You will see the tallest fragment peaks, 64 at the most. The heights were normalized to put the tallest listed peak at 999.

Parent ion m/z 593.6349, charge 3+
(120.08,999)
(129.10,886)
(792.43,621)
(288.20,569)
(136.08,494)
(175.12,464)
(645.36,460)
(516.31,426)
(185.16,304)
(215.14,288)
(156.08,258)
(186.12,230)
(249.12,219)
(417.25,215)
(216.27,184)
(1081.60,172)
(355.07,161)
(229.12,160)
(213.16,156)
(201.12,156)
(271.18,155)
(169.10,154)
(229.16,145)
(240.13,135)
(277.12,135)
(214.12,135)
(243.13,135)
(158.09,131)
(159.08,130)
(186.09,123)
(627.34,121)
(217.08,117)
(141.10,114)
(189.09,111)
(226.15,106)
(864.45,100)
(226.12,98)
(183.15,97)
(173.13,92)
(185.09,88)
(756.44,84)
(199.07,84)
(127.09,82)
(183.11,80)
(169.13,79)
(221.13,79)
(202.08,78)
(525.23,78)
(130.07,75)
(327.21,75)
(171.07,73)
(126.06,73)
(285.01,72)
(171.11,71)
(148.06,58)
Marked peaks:
| m/z | ion |
|---|---|
| 175.12 | y1+ +R |
| 288.20 | y2+ +I |
| 417.25 | y3+ +E |
| 516.31 | y4+ +V |
| 645.36 | y5+ +E |
| 792.43 | y6+ +F |
| 243.13 | b2+ +IE |
| 158.09 | y1-NH3+ |
| 271.18 | y2-NH3+ |
| 627.34 | y5-H2O+ |
| 215.14 | a2+ |
| 159.08 | int TG |
| 186.09 | int GQ |
| 189.09 | int SE-CO |
| 199.07 | int SE-H2O |
| 201.12 | int EV-CO |
| 202.08 | int NS |
| 217.08 | int SE |
| 229.12 | int EV |
| 249.12 | int FE-CO |
| 277.12 | int FE |
| 120.08 | F immonium |
Top hit: IEKNSETGQFEVEIR (prob. 0.99)
PTMs: none
Formula: C76H123N21O28
Calculated mass: 1777.8846 Da
Mass error: -1.0 ppm
Bonds covered: 7 of 14
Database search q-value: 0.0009

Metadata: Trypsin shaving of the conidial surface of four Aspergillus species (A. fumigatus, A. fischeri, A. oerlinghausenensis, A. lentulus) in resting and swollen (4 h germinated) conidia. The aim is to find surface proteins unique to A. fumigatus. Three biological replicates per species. The enzyme used for digestion was trypsin. The instrument was Q Exactive HF.